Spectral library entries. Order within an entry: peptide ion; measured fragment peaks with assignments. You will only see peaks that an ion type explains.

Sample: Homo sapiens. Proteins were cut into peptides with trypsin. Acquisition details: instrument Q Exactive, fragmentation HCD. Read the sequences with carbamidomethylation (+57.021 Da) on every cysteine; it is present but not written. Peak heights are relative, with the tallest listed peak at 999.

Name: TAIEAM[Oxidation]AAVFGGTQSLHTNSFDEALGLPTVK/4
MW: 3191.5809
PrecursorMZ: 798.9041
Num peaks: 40
101.072 93 immonium Q
102.056 156 immonium E
110.072 211 immonium H
120.081 999 immonium F
129.103 160 y(1)-H2O
130.087 99 y(1)-NH3
143.118 119 int AV-CO
145.098 181 a(2)
147.113 175 y(1)
155.082 63 b(2)-H2O
171.113 107 int AV
173.092 274 b(2)
173.129 76 int SL-CO
181.098 142 int PT-H2O
199.108 85 int PT
201.124 136 int SL
215.139 196 int IE-CO
219.080 90 int AM[Oxidation]
243.134 90 int IE
245.077 162 int DE
246.182 155 y(2)
280.166 136 int PTV-H2O
286.176 73 b(3)
290.117 81 int AM[Oxidation]A
298.177 87 int PTV
316.114 64 int DEA
426.272 140 y(4)-H2O
444.283 812 y(4)
486.259 64 b(5)
557.367 117 y(5)
614.389 735 y(6)
704.331 136 b(7)
727.474 291 y(7)
757.359 70 b(8)-H2O
775.368 138 b(8)
874.434 93 b(9)
927.553 69 y(9)
1020.529 93 y(19)-H2O(2+)
1042.584 67 y(10)
1086.552 65 y(21)(2+)
Est. probability: 99%

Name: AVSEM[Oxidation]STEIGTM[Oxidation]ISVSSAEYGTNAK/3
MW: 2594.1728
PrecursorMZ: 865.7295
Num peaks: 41
102.056 119 immonium E
129.103 185 y(1)-H2O
136.076 228 immonium Y
143.118 579 a(2)
147.113 212 y(1)
159.113 218 int VS-CO
171.113 529 b(2)
187.108 201 int VS
199.072 105 int SE-H2O
217.082 162 int SE
218.150 154 y(2)
231.080 136 int TM[Oxidation]-H2O
231.098 125 int TE
233.132 151 int M[Oxidation]I-CO
249.090 121 int TM[Oxidation]
258.145 145 b(3)
261.127 137 int M[Oxidation]I
288.101 129 int GTM[Oxidation]-H2O
306.112 173 int GTM[Oxidation]
315.167 150 y(3)-NH3
318.131 106 int STE
332.193 289 y(3)
364.118 183 int SEM[Oxidation]
419.197 142 int IGTM[Oxidation]
433.242 246 y(4)
490.264 486 y(5)
506.229 120 a(5)
534.225 116 b(5)
653.327 646 y(6)
782.369 352 y(7)
833.336 158 b(8)-H2O
851.350 196 b(8)
853.409 421 y(8)
940.439 549 y(9)
946.420 96 b(9)-H2O
964.433 265 b(9)
1009.457 102 y(10)-H2O
1027.472 999 y(10)
1104.487 182 b(11)-H2O
1126.537 272 y(11)
1213.573 367 y(12)
Est. probability: 99%